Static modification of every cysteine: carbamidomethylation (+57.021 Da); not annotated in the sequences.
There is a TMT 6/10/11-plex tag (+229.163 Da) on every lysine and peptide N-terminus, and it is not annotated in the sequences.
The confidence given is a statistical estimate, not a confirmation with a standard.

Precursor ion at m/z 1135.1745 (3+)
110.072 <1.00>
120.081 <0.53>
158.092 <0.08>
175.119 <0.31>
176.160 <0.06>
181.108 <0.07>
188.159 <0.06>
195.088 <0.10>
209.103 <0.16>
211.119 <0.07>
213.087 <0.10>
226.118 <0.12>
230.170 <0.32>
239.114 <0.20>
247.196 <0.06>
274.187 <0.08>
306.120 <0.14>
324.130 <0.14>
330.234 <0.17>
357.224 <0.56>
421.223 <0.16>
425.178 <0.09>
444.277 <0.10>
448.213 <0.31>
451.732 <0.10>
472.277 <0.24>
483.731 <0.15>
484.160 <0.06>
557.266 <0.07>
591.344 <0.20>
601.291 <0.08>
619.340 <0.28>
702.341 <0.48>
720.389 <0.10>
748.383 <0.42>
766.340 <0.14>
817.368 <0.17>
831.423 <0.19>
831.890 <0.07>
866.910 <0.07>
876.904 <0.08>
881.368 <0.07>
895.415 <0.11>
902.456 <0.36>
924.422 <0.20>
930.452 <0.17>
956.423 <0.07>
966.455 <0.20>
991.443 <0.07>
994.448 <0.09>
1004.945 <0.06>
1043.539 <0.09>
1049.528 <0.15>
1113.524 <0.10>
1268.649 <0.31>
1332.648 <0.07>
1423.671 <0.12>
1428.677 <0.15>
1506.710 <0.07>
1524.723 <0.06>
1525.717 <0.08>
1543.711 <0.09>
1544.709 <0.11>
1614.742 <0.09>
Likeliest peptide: QNFEM[Oxidation]AFSSAETHADCPQLLDTEDM[Oxidation]VR
Estimated confidence: 99%
Chemical formula: C139[13C]4H220N37[15N]O52S3
Mass error: +0.3 ppm
Bonds covered: 14 of 26
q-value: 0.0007
Neutral mass: 3402.502 Da
Ion assignments: 110.072 Imm-H | 357.224 y3-64 | 120.081 Imm-F | 702.341 y6-64 | 748.383 b4 | 902.456 b6-64 | 230.170 intact tag | 175.119 y1 | 1268.649 y11-64 | 619.340 b3 | 472.277 b2 | 591.344 a3 | 239.114 int. TH | 966.455 b6 | 831.423 b5-64 | 817.368 y7-64 | 930.452 y8-64 | 330.234 a1 | 209.103 int. HA | 421.223 y3 | 1428.677 y12-64 | 1049.528 b7-64 | 324.130 int. HAD | 766.340 y6 | 1423.671 b11-64 | 226.118 int. PQ | 895.415 b5 | 1544.709 y13-64 iso1 | 720.389 a4 | 1113.524 b7 | 444.277 a2 | 1543.711 y13-64 | 1043.539 y9-64 | 994.448 y8 | 425.178 int. THAD | 1614.742 y14-64 | 158.092 y1-17 | 274.187 y2 | 601.291 y5-64 | 1525.717 b12-64 iso1 | 1332.648 y11 | 211.119 int. TH-28 | 181.108 int. HA-28 | 881.368 y7 | 956.423 b15^2 | 484.160 int. HADC | 1524.723 b12-64

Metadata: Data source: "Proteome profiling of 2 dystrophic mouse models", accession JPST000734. The sample comes from Mus musculus. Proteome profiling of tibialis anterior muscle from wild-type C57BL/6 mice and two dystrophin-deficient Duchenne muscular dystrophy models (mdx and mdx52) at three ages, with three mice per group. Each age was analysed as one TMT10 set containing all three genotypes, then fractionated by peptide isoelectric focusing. Sample details: strain: C57BL/6 background; material: tibialis anterior muscle; health: mixed: healthy and Duchenne muscular dystrophy models; time: 16 weeks of age; multiplexed genotypes: wild type, mdx, mdx52 (3 mice each); fraction: IEF fraction 16. Cleaved with trypsin. The instrument was Q Exactive, and the fragmentation method was HCD.